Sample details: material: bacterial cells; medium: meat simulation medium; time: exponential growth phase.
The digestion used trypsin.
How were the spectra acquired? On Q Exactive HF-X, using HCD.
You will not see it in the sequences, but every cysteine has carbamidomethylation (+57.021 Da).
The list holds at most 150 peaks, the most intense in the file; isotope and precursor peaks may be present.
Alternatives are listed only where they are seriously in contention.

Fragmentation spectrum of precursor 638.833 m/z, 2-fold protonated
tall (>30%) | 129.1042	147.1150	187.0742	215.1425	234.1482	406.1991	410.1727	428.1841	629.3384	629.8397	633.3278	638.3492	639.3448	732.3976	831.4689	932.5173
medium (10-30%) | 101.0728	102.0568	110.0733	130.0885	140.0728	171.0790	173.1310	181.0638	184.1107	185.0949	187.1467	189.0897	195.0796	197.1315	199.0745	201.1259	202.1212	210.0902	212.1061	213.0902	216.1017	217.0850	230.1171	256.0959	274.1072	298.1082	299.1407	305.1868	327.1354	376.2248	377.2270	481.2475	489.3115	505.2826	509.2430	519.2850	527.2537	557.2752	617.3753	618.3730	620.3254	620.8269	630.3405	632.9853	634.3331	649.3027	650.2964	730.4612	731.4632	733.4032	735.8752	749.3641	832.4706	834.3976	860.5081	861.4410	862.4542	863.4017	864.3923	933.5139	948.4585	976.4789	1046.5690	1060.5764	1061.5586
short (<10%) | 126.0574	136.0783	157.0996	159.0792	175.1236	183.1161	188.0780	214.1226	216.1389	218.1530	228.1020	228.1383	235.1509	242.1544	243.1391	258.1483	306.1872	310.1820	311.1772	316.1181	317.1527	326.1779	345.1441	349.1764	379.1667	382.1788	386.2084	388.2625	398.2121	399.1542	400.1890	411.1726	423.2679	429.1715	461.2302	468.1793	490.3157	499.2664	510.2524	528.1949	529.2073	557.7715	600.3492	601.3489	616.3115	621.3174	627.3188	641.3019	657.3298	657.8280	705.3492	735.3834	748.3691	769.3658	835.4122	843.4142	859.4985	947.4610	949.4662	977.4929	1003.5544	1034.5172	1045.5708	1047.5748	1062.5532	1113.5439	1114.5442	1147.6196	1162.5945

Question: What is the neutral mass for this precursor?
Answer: Evaluating 2 × (m/z − 1.00728) gives 1275.651 Da.

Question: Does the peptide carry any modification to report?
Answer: No, there is none to report.

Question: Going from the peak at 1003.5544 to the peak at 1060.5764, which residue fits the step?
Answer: The residue matching the gap of 57.0220 is glycine (G), residue mass 57.0215.

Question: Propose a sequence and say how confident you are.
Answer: ESGATVVNLGDSK
Confidence: 99%

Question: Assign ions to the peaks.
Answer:
147.1150	y(1)
234.1482	y(2)
349.1764	y(3)
406.1991	y(4)
519.2850	y(5)
633.3278	y(6)
732.3976	y(7)
831.4689	y(8)
932.5173	y(9)
1003.5544	y(10)
1060.5764	y(11)
1147.6196	y(12)
217.0850	b(2)
274.1072	b(3)
345.1441	b(4)
129.1042	y(1)-H2O
130.0885	y(1)-NH3
216.1389	y(2)-H2O
199.0745	b(2)-H2O
256.0959	b(3)-H2O
327.1354	b(4)-H2O
428.1841	b(5)-H2O
527.2537	b(6)-H2O
102.0568	a(1)
189.0897	a(2)
317.1527	a(4)
212.1061	internal GAT-H2O
216.1017	internal SGA
230.1171	internal GAT
400.1890	internal NLGD
235.1509	y(2) isotope
634.3331	y(6) isotope
733.4032	y(7) isotope
832.4706	y(8) isotope
933.5139	y(9) isotope

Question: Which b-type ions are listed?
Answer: b2, b3 and b4.